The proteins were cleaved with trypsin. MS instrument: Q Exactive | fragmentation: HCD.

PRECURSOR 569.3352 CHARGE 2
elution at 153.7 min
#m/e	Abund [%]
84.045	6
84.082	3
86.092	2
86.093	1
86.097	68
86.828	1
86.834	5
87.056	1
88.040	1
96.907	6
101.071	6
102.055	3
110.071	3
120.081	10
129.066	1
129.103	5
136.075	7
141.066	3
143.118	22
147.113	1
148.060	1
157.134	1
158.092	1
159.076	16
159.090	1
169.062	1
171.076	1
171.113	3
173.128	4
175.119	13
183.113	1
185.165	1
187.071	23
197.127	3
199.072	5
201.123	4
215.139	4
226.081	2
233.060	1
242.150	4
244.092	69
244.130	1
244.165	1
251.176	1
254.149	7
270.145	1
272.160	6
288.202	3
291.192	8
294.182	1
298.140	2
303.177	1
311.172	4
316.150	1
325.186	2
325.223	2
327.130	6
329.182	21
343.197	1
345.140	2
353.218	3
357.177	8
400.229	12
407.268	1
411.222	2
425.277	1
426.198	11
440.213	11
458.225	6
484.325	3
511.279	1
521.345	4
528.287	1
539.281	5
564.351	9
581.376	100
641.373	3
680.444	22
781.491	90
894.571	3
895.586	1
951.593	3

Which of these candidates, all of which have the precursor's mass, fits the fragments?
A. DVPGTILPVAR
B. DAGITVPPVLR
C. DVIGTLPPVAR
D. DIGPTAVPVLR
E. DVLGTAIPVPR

DAGITVPPVLR, listed as B.

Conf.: 0.99
Ion assignments: y5 = 581.376, y7 = 781.491, b3 = 244.092, imm L/I = 86.097, b2 = 187.071, int GI-CO = 143.118, y6 = 680.444, a4 = 329.182, a2 = 159.076, y1 = 175.119, b5-H2O = 440.213, y5-NH3 = 564.351, b4 = 357.177, y5²⁺ = 291.192, int GIT-H2O = 254.149, b5 = 458.225, int AG-CO = 101.071, int GIT = 272.160, b6-H2O = 539.281, int TV-CO = 173.128, int TV = 201.123, int IT = 215.139, int AGI = 242.150, y4 = 484.325, y9 = 951.593, y2 = 288.202, int VP = 197.127, y8 = 894.571, int GI = 171.113, b3-H2O = 226.081, a1 = 88.040, int TV-H2O = 183.113, int AG = 129.066, int PPVL = 407.268, y1-NH3 = 158.092, int VPP = 294.182, b2-H2O = 169.062, int AGIT = 343.197